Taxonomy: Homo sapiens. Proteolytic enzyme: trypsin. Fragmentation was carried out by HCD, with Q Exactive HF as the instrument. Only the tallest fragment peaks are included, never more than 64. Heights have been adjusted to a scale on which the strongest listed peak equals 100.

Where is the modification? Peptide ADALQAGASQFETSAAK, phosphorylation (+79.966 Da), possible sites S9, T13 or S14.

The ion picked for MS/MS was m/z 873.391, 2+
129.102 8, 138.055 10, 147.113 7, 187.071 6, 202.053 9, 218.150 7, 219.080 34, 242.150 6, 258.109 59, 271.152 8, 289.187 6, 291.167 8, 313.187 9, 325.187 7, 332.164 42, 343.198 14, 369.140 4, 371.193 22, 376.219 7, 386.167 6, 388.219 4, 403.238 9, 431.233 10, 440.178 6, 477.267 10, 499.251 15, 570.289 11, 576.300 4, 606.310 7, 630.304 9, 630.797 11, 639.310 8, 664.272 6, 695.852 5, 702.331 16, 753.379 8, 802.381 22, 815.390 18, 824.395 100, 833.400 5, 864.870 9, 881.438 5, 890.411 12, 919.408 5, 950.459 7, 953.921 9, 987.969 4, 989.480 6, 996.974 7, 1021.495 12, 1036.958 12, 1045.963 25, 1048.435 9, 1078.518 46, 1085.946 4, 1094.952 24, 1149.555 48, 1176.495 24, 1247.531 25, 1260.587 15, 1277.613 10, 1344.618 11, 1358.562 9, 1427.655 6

When tested against y5+ at 477.267, y6+ at 606.310 and y7+ at 753.379, the placement at S9 holds and the placement at T13 does not. Judged by y5+ at 477.267, y6+ at 606.310 and y7+ at 753.379, the fit is to S9 and not to S14. Site: S9. Peptide: ADALQAGAS[+79.9663]QFETSAAK.

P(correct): 0.99
Peak assignments:
y1-H2O+ 129.102
y1+ 147.113
b2+ 187.071
y2+ 218.150
internal LQ 242.150
b3+ 258.109
y3+ 289.187
internal ALQ 313.187
a4+ 343.198
b4+ 371.193
y4+ 376.219
y5+ 477.267
b5+ 499.251
b6+ 570.289
y6+ 606.310
y13-H3PO4++ 639.310
y14-H3PO4++ 695.852
y7+ 753.379
precursor-NH3++ 864.870
y8+ 881.438
y9-H3PO4+ 950.459
y10-H3PO4+ 1021.495
y9+ 1048.435
y11-H3PO4+ 1078.518
y12-H3PO4+ 1149.555
y11+ 1176.495
y12+ 1247.531
y13-H3PO4+ 1277.613
y13-NH3+ 1358.562